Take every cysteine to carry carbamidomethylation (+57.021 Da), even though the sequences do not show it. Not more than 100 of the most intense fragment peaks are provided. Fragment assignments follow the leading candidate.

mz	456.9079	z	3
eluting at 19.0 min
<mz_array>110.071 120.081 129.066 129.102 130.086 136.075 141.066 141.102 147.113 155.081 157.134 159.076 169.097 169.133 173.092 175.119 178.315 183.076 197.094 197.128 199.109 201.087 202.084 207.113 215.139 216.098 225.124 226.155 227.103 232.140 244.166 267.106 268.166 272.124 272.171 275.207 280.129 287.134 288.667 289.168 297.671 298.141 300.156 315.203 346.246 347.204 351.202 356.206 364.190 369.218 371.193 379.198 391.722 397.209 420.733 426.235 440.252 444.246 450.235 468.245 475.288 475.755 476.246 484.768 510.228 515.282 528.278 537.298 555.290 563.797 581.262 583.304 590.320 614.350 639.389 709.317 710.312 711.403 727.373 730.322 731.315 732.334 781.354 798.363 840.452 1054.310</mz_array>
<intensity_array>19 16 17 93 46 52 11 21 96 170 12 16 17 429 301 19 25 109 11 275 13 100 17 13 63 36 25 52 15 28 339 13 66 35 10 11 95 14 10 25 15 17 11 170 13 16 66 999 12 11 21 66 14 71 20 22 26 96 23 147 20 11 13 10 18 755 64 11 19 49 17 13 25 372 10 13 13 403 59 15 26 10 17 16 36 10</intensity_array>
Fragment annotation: {"y1 +K": 147.113, "y2 +K": 275.207, "y3 +A": 346.246, "y4 +E": 475.288, "y5 +D": 590.320, "y6 +H": 727.373, "y6++": 364.190, "y7 +I": 840.452, "y7++": 420.733, "y9++ +SQ": 528.278, "y10++ +A": 563.797, "y1-H2O": 129.102, "y1-NH3": 130.086, "y8-H2O++": 475.755, "y8-NH3++": 476.246, "b2-H2O": 225.124, "a2": 215.139, "immonium H": 110.071}
First choice: ELASQIHDEAKK
Estimated confidence: 90%
Formula: C58H97N17O21
Precursor mass error: -1.9 ppm
Share of listed intensity explained: 10%
Cleavages seen: 9 of 11
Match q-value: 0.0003
Measured neutral mass: 1367.702 Da
Another precursor seems to contribute: EAPVAEAPK/2 at m/z 456.24, with b2 201.087, y2 244.166, b3 298.141, y3 315.203, b4 397.209, y4 444.246, b5 468.245, y5 515.282, y6 614.350, y7 711.403

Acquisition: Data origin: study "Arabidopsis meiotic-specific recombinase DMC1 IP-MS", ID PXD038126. Species sampled: Arabidopsis thaliana. Conditions of this sample: treatment: anti-FLAG immunoprecipitation. The proteins were cleaved with trypsin. MS/MS on Orbitrap Fusion Lumos, fragmentation by HCD.